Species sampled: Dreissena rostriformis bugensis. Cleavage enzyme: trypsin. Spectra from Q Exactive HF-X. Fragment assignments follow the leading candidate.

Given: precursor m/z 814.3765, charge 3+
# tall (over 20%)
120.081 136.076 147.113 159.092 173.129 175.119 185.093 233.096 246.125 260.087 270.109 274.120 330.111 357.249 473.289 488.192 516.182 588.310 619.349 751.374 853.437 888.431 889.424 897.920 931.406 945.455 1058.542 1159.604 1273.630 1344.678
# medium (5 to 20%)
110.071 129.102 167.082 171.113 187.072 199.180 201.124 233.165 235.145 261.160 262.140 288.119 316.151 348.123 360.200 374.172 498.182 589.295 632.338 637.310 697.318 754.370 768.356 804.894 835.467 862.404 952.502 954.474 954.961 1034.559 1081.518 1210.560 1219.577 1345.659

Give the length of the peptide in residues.
Peptide length = 21 residues.

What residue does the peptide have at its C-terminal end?
R, that is, arginine.

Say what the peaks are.
y1 +R (175.12), y3 +NA (360.20), y4 +I (473.29), y5 +D (588.31), y6 +Y (751.37), y7 +H (888.43), y8 +G (945.46), y9 +L (1058.54), y10 +T (1159.60), y11 +N (1273.63), y11^2 (637.31), y12 +A (1344.68), y13^2 +Y (754.37), y14^2 +T (804.89), y15^2 +D (862.40), y16^2 +A (897.92), y17^2 +I (954.47), b3 +EMS (348.12), y16-17^2 (889.42), b3-18 (330.11), a2 (233.10), internal LG (171.11), internal AD (187.07), internal SW-28 (246.13), internal ADT-18 (270.11), internal SW (274.12), internal ADT (288.12), Imm-H (110.07), Imm-Y (136.08), Imm-W (159.09)

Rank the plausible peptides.
EMSWIADTYANTLGHYDINAR (secure)